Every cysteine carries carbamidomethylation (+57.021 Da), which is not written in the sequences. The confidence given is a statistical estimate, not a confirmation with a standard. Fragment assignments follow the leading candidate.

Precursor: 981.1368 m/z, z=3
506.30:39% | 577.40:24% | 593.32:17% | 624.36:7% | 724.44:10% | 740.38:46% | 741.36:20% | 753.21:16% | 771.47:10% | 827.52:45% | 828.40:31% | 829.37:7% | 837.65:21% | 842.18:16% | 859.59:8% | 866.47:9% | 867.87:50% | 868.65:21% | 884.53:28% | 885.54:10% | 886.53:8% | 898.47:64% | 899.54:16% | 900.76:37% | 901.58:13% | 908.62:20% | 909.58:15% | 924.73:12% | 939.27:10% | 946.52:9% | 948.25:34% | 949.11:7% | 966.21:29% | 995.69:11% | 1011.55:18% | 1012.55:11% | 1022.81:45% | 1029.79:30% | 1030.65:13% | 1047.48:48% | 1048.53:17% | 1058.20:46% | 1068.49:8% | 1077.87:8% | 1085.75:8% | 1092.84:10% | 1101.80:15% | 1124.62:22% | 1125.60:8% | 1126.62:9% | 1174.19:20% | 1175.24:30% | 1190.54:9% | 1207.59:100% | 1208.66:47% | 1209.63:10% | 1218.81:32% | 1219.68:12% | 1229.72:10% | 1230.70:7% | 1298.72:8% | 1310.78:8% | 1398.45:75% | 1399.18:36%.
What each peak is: [(506.30, "y4"), (577.40, "y5"), (740.38, "y6"), (827.52, "y7"), (898.47, "y8"), (1011.55, "y9"), (1124.62, "y10"), (1310.78, "y12"), (867.87, "y16(2+)"), (948.25, "y17(2+)"), (1029.79, "y18(2+)"), (884.53, "b8"), (1047.48, "b9"), (1207.59, "b10"), (966.21, "b17(2+)"), (1022.81, "b18(2+)"), (1058.20, "b19(2+)"), (1101.80, "b20(2+)"), (1218.81, "b22(2+)"), (1298.72, "b23(2+)"), (1398.45, "b25(2+)"), (624.36, "b6-18"), (866.47, "b8-18"), (1190.54, "b10-17"), (900.76, "b16-18(2+)"), (1174.19, "b21-18(2+)"), (741.36, "y6 isotope"), (885.54, "b8 isotope"), (899.54, "y8 isotope"), (1012.55, "y9 isotope"), (1048.53, "b9 isotope"), (1125.60, "y10 isotope"), (1208.66, "b10 isotope")]
Rank 1: EGILNDEIYCPPETSVLLASYACQAK
Match confidence: highly likely, 90%
Molecular formula: C128H201N31O44S2 | Bonds covered: 13 of 25 | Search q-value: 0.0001 | Residues the ladder does not order: E1-I8, P11-T14, S15-V16, Q24-A25

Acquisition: The sample analysed here came from Magallana gigas. The sample: material: gill mitochondria; extract: phosphoprotein-enriched mitochondrial proteins. Protease for the digest: trypsin. Note that fragmentation was by CID. Low-resolution MS/MS; allow 0.5 m/z on fragment masses.